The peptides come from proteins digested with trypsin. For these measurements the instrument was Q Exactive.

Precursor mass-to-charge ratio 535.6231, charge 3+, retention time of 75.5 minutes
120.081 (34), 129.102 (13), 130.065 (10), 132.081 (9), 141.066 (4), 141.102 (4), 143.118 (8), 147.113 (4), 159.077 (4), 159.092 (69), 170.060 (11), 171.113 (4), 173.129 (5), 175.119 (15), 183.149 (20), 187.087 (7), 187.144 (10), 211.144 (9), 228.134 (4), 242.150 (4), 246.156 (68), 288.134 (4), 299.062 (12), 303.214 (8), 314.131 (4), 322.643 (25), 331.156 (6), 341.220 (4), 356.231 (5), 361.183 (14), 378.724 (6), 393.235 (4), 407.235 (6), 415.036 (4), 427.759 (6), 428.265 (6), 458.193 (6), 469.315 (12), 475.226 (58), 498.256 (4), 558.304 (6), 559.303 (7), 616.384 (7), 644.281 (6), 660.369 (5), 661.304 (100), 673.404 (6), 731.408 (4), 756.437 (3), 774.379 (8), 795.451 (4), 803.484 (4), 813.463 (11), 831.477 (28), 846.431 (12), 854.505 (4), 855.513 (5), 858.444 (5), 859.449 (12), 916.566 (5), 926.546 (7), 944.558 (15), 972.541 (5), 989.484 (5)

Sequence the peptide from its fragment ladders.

Precursor: m/z 535.6231; charge: 3+; neutral mass: 1603.847 Da.

y-ion ladder, read starting at the C-terminus, from H2O plus a proton (19.018):
y1 175.119: +156.101 = R
y2 246.156: +71.037 = A
y3 361.183: +115.027 = D
y4 475.226: +114.043 = N
y5 661.304: +186.078 = W
y6 774.379: +113.075 = L/I
y? 989.484: +215.105 = possibly N + T, or Q + S (order not shown)
Final y -> MH+: 615.37 = residues left unassigned

b ladder, read from the N-terminal end, beginning with a proton (1.007):
b? 356.231: +355.224 = residues left unassigned
b? 469.315: +113.084 = L/I
b? 616.384: +147.069 = F
b? 673.404: +57.020 = G
b? 831.477: +158.073 = possibly A + S, or G + T (order not shown)
b? 944.558: +113.081 = L/I

These singly charged ions give only part of the sequence: [355.224]LFG[158.073]LWNDAR. Read L as L or I.

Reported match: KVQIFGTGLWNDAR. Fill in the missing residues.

355.224 = KVQ (calculated 355.222)
158.073 = TG (calculated 158.069)
Whole peptide: calculated 1603.847 Da, measured 1603.847.

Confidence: high
Interpreted peaks: Imm-F = 120.081, internal GT-H2O = 141.066, internal GL-CO = 143.118, internal GT = 159.077, Imm-W = 159.092, internal GL = 171.113, y1 = 175.119, b2-NH3 = 211.144, internal VQ = 228.134, internal QI = 242.150, y2 = 246.156, y5-NH3^2 = 322.643, y5^2 = 331.156, internal VQI = 341.220, b3 = 356.231, y3 = 361.183, b7-H2O^2 = 378.724, b8-H2O^2 = 407.235, y4-NH3 = 458.193, b4 = 469.315, y4 = 475.226, b5 = 616.384, y5-NH3 = 644.281, y5 = 661.304, b6 = 673.404, b7-H2O = 756.437, y6 = 774.379, b8-H2O = 813.463, b8 = 831.477, a9 = 916.566, b9-H2O = 926.546, b9 = 944.558, y9 = 989.484